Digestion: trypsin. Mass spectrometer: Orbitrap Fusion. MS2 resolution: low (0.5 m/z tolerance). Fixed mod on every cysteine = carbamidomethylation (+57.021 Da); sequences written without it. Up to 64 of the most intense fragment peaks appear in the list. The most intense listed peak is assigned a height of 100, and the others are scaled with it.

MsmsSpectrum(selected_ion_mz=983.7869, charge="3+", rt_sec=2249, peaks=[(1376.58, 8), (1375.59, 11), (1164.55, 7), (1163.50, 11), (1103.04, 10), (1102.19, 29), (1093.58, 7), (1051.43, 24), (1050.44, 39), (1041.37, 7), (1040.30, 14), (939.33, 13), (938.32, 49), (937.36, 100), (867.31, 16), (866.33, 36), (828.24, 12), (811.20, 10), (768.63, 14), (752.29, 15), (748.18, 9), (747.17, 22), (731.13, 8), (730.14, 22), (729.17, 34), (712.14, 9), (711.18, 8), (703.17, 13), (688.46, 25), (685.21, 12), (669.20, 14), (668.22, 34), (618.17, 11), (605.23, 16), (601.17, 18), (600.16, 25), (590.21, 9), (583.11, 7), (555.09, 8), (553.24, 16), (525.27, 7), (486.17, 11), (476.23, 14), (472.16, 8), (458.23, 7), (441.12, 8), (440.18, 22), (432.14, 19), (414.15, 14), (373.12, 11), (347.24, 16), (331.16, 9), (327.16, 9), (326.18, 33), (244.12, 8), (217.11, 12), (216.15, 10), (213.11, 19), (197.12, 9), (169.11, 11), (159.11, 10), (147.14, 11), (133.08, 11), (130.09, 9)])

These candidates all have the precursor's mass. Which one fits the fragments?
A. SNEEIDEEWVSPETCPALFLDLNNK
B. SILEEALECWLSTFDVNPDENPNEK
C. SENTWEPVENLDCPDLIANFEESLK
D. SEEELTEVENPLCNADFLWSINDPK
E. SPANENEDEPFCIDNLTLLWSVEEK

SENTWEPVENLDCPDLIANFEESLK (C).

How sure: near certain
Peak annotations:
147.14 y1
159.11 Imm-W
331.16 b3
347.24 y3
414.15 b4-H2O
432.14 b4
458.23 y4-H2O
476.23 y4
590.21 a5
600.16 b5-H2O
605.23 y5
618.17 b5
688.46 y12^2+
729.17 b6-H2O
747.17 b6
748.18 b6 isotope
752.29 y6
768.63 y13^2+
866.33 y7
867.31 y7 isotope
937.36 y8
938.32 y8 isotope
1050.44 y9
1051.43 y9 isotope
1102.19 y19^2+
1163.50 y10
1164.55 y10 isotope
1375.59 y12
1376.58 y12 isotope